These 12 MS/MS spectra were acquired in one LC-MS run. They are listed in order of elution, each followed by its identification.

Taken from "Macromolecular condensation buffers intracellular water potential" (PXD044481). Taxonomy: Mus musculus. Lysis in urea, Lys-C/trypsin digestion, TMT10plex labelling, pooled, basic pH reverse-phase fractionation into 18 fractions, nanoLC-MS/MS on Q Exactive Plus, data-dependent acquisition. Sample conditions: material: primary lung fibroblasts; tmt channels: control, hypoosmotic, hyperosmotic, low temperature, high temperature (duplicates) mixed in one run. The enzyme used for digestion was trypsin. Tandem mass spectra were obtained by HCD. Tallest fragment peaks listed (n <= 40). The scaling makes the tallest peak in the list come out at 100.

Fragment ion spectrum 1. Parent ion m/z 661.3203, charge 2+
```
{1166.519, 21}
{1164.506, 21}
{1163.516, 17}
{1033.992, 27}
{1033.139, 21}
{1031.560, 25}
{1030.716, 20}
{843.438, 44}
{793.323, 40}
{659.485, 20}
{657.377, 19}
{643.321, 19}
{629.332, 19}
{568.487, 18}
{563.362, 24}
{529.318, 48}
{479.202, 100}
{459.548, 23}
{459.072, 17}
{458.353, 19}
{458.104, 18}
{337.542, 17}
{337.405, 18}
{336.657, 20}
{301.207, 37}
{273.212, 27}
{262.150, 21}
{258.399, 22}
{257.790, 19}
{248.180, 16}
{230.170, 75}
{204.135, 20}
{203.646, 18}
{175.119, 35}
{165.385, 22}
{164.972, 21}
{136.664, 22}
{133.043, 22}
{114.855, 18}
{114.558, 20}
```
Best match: [TMT6plex]-ALDQADSGC[Carbamidomethyl]R - secure
PTMs: a TMT 6/10/11-plex tag on the N-terminus and carbamidomethylation on C9 | Calculated monoisotopic mass: 1320.6295 Da | Precursor error: -2.6 ppm | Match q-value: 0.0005 | Species: Mus musculus
Fragment matches: 133.043 is imm(C(cam)), 175.119 is y1+, 230.170 is tag ion, 273.212 is a1+, 301.207 is b1+, 479.202 is y4+, 529.318 is b3+, 657.377 is b4+, 793.323 is y7+, 843.438 is b6+

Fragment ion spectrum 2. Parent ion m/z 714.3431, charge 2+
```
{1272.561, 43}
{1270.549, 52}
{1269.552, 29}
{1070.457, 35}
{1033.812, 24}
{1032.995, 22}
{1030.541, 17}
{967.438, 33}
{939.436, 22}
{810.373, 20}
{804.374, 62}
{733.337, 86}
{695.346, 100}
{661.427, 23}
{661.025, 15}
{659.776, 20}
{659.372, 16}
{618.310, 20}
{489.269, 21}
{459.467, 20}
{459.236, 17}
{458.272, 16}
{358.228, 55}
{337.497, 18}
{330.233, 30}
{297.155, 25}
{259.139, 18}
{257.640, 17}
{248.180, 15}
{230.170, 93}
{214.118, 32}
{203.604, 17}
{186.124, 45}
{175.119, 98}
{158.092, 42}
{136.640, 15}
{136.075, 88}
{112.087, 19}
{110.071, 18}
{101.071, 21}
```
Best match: [TMT6plex]-QMEDAYQGTR - secure
PTMs: a TMT 6/10/11-plex tag on the N-terminus | Calculated monoisotopic mass: 1426.6714 Da | Precursor error: +0.2 ppm | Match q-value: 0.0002 | Species: Mus musculus
Fragment matches: 101.071 is imm(Q), 112.087 is imm(R-NH3), 136.075 is imm(Y), 158.092 is y1-NH3+, 175.119 is y1+, 230.170 is tag ion, 259.139 is y2-NH3+, 330.233 is a1+, 358.228 is b1+, 489.269 is b2+, 618.310 is b3+, 695.346 is y6+, 733.337 is b4+, 804.374 is b5+, 810.373 is y7+, 967.438 is b6+, 1070.457 is y9+

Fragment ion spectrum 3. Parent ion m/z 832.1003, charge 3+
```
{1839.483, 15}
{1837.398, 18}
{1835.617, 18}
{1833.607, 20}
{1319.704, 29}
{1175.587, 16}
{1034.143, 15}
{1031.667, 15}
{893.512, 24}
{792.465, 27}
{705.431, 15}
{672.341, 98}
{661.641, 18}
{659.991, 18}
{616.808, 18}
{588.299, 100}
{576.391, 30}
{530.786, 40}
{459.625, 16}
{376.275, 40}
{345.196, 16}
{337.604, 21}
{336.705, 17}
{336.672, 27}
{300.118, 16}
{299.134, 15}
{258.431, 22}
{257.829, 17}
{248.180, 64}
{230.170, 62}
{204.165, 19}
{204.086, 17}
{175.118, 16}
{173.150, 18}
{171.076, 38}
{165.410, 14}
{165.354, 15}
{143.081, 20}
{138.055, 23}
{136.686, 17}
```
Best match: [TMT6plex]-DEK[TMT6plex]NDDGPSGQTSESLK[TMT6plex] - secure
PTMs: a TMT 6/10/11-plex tag on the N-terminus, a TMT 6/10/11-plex tag on K3 and a TMT 6/10/11-plex tag on K17 | Calculated monoisotopic mass: 2493.2803 Da | Precursor error: -0.5 ppm | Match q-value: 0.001 | Species: Mus musculus
Fragment matches: 230.170 is tag ion, 299.134 is internal-GPSG, 345.196 is b1+, 376.275 is y1+, 530.786 is b5++, 576.391 is y3+, 588.299 is b6++, 616.808 is b7++, 705.431 is y4+, 792.465 is y5+, 893.512 is y6+, 1175.587 is b6+, 1319.704 is y11+

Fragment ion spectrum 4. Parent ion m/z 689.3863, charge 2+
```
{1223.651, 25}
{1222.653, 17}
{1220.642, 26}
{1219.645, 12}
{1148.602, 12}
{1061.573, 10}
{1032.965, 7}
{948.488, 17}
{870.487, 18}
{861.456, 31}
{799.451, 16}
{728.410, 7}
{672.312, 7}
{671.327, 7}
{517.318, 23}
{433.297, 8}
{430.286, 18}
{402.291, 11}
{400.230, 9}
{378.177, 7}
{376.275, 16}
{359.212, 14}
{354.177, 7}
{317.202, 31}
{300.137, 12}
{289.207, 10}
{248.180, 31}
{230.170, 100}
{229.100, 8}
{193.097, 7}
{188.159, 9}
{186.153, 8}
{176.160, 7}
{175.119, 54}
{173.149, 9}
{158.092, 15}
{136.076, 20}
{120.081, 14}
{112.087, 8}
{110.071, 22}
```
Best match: [TMT6plex]-SLSPGGAALGYR - secure
PTMs: a TMT 6/10/11-plex tag on the N-terminus | Calculated monoisotopic mass: 1376.7615 Da | Precursor error: -2.5 ppm | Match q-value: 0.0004 | Species: Mus musculus
Fragment matches: 112.087 is imm(R-NH3), 136.076 is imm(Y), 158.092 is y1-NH3+, 175.119 is y1+, 230.170 is tag ion, 289.207 is a1+, 317.202 is b1+, 354.177 is internal-PGGAA, 378.177 is y3-NH3+, 402.291 is a2+, 430.286 is b2+, 517.318 is b3+, 728.410 is b6+, 799.451 is b7+, 861.456 is y9+, 870.487 is b8+, 948.488 is y10+, 1061.573 is y11+

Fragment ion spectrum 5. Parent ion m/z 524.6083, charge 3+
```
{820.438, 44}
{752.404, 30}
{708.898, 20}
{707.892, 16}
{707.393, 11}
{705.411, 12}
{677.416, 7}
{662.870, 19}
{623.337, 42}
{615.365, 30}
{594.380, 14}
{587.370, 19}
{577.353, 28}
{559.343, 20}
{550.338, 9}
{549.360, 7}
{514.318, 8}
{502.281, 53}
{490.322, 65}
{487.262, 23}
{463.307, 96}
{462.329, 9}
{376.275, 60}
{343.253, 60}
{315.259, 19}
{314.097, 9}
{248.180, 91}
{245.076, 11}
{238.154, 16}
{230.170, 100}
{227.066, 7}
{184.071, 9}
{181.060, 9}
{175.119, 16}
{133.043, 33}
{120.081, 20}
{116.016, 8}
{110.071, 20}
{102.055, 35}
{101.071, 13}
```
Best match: [TMT6plex]-LFSQDEC[Carbamidomethyl]SK[TMT6plex] - secure
PTMs: a TMT 6/10/11-plex tag on the N-terminus, carbamidomethylation on C7 and a TMT 6/10/11-plex tag on K9 | Calculated monoisotopic mass: 1570.8067 Da | Precursor error: -2.3 ppm | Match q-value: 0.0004 | Species: Mus musculus
Fragment matches: 101.071 is imm(Q), 102.055 is imm(E), 120.081 is imm(F), 133.043 is imm(C(cam)), 227.066 is internal-DE-H2O, 230.170 is tag ion, 245.076 is internal-DE, 315.259 is a1+, 343.253 is b1+, 376.275 is y1+, 462.329 is a2+, 463.307 is y2+, 490.322 is b2+, 549.360 is a3+, 559.343 is b3-H2O+, 577.353 is b3+, 623.337 is y3+, 677.416 is a4+, 705.411 is b4+, 820.438 is b5+

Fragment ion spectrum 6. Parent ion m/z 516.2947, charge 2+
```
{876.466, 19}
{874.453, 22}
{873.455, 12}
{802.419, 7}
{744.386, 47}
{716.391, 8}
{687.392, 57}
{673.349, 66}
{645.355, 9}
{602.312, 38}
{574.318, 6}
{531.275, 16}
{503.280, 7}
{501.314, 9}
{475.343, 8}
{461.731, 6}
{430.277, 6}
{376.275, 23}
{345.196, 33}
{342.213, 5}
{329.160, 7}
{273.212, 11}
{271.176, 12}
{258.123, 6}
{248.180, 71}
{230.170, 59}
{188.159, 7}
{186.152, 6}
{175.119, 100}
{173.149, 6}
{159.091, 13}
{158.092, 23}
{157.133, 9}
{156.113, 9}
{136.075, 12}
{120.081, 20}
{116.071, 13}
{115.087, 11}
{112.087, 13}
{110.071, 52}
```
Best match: [TMT6plex]-DWAAAIR - secure
PTMs: a TMT 6/10/11-plex tag on the N-terminus | Calculated monoisotopic mass: 1030.5763 Da | Precursor error: -1.4 ppm | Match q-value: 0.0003 | Species: Mus musculus
Fragment matches: 112.087 is imm(R-NH3), 158.092 is y1-NH3+, 159.091 is imm(W), 175.119 is y1+, 230.170 is tag ion, 258.123 is internal-WA, 271.176 is y2-NH3+, 329.160 is internal-WAA, 342.213 is y3-NH3+, 345.196 is b1+, 430.277 is y4+, 501.314 is y5+, 503.280 is a2+, 531.275 is b2+, 574.318 is a3+, 602.312 is b3+, 645.355 is a4+, 673.349 is b4+, 687.392 is y6+, 716.391 is a5+, 744.386 is b5+

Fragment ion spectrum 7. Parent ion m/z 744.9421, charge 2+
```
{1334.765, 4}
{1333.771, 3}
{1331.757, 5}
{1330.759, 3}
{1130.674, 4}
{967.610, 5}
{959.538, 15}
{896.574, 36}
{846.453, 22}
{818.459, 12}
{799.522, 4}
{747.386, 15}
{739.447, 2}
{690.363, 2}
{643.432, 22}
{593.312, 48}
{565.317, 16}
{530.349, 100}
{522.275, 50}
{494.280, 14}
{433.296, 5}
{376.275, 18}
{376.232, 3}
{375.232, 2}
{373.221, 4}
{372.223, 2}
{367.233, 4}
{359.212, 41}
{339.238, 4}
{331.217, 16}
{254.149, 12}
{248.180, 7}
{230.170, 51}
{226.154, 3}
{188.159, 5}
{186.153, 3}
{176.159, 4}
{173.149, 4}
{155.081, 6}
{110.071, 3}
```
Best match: [TMT6plex]-EYAPGVLPGK[TMT6plex] - secure
PTMs: a TMT 6/10/11-plex tag on the N-terminus and a TMT 6/10/11-plex tag on K10 | Calculated monoisotopic mass: 1487.8754 Da | Precursor error: -3.8 ppm | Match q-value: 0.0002 | Species: Mus musculus
Fragment matches: 155.081 is internal-PG, 230.170 is tag ion, 254.149 is internal-PGV, 331.217 is a1+, 359.212 is b1+, 367.233 is internal-PGVL, 376.275 is y1+, 433.296 is y2+, 494.280 is a2+, 522.275 is b2+, 530.349 is y3+, 565.317 is a3+, 593.312 is b3+, 643.432 is y4+, 690.363 is b4+, 747.386 is b5+, 799.522 is y6+, 818.459 is a6+, 846.453 is b6+, 896.574 is y7+, 959.538 is b7+, 967.610 is y8+, 1130.674 is y9+

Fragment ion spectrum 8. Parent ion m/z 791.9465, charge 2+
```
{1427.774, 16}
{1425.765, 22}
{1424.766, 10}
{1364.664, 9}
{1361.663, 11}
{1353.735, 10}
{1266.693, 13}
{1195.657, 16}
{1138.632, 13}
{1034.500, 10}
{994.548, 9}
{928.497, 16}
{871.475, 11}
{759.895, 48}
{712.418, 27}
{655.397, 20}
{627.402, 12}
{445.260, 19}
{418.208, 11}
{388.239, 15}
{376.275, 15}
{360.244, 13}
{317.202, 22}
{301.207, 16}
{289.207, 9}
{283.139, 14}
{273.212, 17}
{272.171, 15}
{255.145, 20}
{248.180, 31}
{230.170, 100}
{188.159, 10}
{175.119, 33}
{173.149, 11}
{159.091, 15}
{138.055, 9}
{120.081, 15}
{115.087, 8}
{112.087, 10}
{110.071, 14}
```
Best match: [TMT6plex]-SAGPLGPGQVAFPR - secure
PTMs: a TMT 6/10/11-plex tag on the N-terminus | Calculated monoisotopic mass: 1581.8830 Da | Precursor error: -2.9 ppm | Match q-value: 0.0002 | Species: Mus musculus
Fragment matches: 112.087 is imm(R-NH3), 120.081 is imm(F), 175.119 is y1+, 230.170 is tag ion, 255.145 is y2-NH3+, 272.171 is y2+, 283.139 is internal-PGQ, 289.207 is a1+, 317.202 is b1+, 360.244 is a2+, 388.239 is b2+, 445.260 is b3+, 627.402 is a5+, 655.397 is b5+, 712.418 is b6+, 871.475 is y8+, 928.497 is y9+, 994.548 is b9+, 1138.632 is y11+, 1195.657 is y12+, 1266.693 is y13+

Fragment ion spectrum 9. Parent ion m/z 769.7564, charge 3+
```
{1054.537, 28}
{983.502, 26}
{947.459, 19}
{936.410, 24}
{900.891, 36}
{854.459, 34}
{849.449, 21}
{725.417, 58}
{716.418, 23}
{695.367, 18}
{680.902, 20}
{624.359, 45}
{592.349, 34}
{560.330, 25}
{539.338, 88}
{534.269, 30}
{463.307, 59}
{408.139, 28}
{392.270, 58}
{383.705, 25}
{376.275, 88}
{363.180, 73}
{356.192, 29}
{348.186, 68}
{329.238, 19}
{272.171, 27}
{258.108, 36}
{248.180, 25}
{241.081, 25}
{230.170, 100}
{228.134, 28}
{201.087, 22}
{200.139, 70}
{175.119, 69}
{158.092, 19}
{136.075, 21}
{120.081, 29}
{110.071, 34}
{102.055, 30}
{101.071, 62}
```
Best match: [TMT6plex]-K[TMT6plex]FQQEQLAVQDEMVR - probable
PTMs: a TMT 6/10/11-plex tag on the N-terminus and a TMT 6/10/11-plex tag on K1 | Calculated monoisotopic mass: 2306.2458 Da | Precursor error: +0.7 ppm | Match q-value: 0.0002 | Species: Mus musculus
Fragment matches: 101.071 is imm(Q), 102.055 is imm(E), 120.081 is imm(F), 158.092 is y1-NH3+, 175.119 is y1+, 230.170 is tag ion, 534.269 is y4+, 560.330 is b5++, 624.359 is b6++, 680.902 is b7++, 716.418 is b8++, 947.459 is y8+

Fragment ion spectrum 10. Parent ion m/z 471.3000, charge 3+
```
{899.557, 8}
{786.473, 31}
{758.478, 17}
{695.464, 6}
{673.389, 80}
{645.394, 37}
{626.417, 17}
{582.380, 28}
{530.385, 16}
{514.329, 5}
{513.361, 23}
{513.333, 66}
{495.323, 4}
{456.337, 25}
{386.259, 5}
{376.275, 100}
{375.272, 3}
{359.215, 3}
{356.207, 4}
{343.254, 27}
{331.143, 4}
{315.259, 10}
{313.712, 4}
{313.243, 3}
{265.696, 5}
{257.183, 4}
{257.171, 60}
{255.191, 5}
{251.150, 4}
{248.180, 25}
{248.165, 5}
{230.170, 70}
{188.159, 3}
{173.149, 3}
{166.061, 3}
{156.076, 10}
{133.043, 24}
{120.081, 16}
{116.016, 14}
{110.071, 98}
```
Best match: [TMT6plex]-LLGC[Carbamidomethyl]LLHK[TMT6plex] - secure
PTMs: a TMT 6/10/11-plex tag on the N-terminus, carbamidomethylation on C4 and a TMT 6/10/11-plex tag on K8 | Calculated monoisotopic mass: 1410.8787 Da | Precursor error: -0.4 ppm | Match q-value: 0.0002 | Species: Mus musculus
Fragment matches: 110.071 is imm(H), 133.043 is imm(C(cam)), 230.170 is tag ion, 251.150 is internal-LH, 257.171 is y2++, 313.712 is y3++, 315.259 is a1+, 331.143 is internal-LGC[Carbamidomethyl], 343.254 is b1+, 376.275 is y1+, 456.337 is b2+, 495.323 is y2-H2O+, 513.333 is y2+, 513.361 is b3+, 626.417 is y3+, 645.394 is a4+, 673.389 is b4+, 758.478 is a5+, 786.473 is b5+, 899.557 is b6+

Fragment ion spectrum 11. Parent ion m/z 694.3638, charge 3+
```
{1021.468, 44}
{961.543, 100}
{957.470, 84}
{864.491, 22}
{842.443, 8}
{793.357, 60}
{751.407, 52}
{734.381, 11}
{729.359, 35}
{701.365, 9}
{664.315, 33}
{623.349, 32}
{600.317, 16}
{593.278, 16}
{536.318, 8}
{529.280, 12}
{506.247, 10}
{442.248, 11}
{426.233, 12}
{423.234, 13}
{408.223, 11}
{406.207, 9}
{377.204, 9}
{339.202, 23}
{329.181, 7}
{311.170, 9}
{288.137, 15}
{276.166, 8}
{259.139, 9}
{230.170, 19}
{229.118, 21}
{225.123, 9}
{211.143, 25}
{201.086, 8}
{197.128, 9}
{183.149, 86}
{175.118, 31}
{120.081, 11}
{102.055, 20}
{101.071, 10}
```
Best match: [TMT6plex]-M[Oxidation]ESAELDVPIQSIFTR - secure
PTMs: a TMT 6/10/11-plex tag on the N-terminus and oxidation on M1 | Calculated monoisotopic mass: 2080.0713 Da | Precursor error: -0.9 ppm | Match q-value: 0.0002 | Species: Mus musculus
Fragment matches: 101.071 is imm(Q), 102.055 is imm(E), 120.081 is imm(F), 175.118 is y1+, 183.149 is internal-PI-CO, 197.128 is internal-VP, 201.086 is internal-AE, 211.143 is internal-PI, 229.118 is internal-LD, 230.170 is tag ion, 259.139 is y2-NH3+, 276.166 is y2+, 311.170 is internal-IQS-H2O, 329.181 is internal-IQS, 339.202 is internal-PIQ, 377.204 is b1+, 406.207 is y3-NH3+, 423.234 is y3+, 426.233 is internal-PIQS, 442.248 is b2-CH4SO+, 506.247 is b2+, 529.280 is b3-CH4SO+, 536.318 is y4+, 593.278 is b3+, 600.317 is b4-CH4SO+, 623.349 is y5+, 664.315 is b4+, 729.359 is b5-CH4SO+, 734.381 is y6-NH3+, 751.407 is y6+, 793.357 is b5+, 842.443 is b6-CH4SO+, 864.491 is y7+, 957.470 is b7-CH4SO+, 961.543 is y8+, 1021.468 is b7+

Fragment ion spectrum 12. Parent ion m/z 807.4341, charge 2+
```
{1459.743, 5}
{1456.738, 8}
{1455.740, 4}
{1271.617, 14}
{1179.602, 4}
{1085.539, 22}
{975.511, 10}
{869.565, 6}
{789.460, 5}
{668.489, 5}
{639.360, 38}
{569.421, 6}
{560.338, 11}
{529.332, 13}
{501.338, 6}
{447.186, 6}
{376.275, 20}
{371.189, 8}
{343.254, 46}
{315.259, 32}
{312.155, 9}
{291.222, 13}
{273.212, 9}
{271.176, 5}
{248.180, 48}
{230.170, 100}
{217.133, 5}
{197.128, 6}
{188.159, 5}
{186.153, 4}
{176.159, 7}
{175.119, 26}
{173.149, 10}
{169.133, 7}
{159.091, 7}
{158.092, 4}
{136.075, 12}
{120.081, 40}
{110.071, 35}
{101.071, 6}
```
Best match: [TMT6plex]-IWPFSDFGFLR - secure
PTMs: a TMT 6/10/11-plex tag on the N-terminus | Calculated monoisotopic mass: 1612.8605 Da | Precursor error: -4.2 ppm | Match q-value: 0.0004 | Species: Mus musculus
Fragment matches: 120.081 is imm(F), 158.092 is y1-NH3+, 159.091 is imm(W), 175.119 is y1+, 230.170 is tag ion, 271.176 is y2-NH3+, 315.259 is a1+, 343.254 is b1+, 447.186 is internal-PFSD, 501.338 is a2+, 529.332 is b2+, 639.360 is y5+, 975.511 is b6+, 1085.539 is y9+, 1179.602 is b8+, 1271.617 is y10+